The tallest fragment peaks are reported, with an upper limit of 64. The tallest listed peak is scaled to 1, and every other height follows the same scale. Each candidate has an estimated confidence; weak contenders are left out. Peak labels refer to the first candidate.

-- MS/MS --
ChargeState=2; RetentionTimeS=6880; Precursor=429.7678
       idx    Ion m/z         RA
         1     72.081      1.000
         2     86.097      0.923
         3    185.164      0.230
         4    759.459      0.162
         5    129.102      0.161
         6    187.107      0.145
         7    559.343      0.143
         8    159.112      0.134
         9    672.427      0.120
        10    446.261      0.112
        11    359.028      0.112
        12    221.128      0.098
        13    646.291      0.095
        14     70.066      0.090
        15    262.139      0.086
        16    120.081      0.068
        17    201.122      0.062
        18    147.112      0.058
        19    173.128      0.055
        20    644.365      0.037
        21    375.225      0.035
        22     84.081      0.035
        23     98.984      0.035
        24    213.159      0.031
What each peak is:
y1 +K 147.11
y2 +D 262.14
y3 +I 375.23
y4 +A 446.26
y5 +L 559.34
y6 +I 672.43
y7 +S 759.46
b2 +VS 187.11
y1-H2O 129.10
a2 159.11
int(SI-CO) 173.13
int(SI) 201.12
imm(V) 72.08
imm(K-NH3) 84.08
imm(L/I) 86.10
Best hit: VSILAIDK
Estimated confidence: confident, 99%
Competing matches: none in contention
Mods: none
Molecular formula: C39H71N9O12
Calculated monoisotopic mass: 857.5222 Da
Bond coverage: 7 of 7
Precursor neutral mass: 857.521 Da
Order not shown by the fragments: none

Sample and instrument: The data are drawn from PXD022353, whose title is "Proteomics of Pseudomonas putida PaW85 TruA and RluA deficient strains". In terms of species, the sample is from Pseudomonas putida KT2440. The sample: strain: PaW85 (KT2440 isogenic); material: whole cells; genotype: wild type; medium: M9 glucose + casamino acids; time: mid-log phase. The proteins had been digested by trypsin. Data acquired on LTQ Orbitrap XL.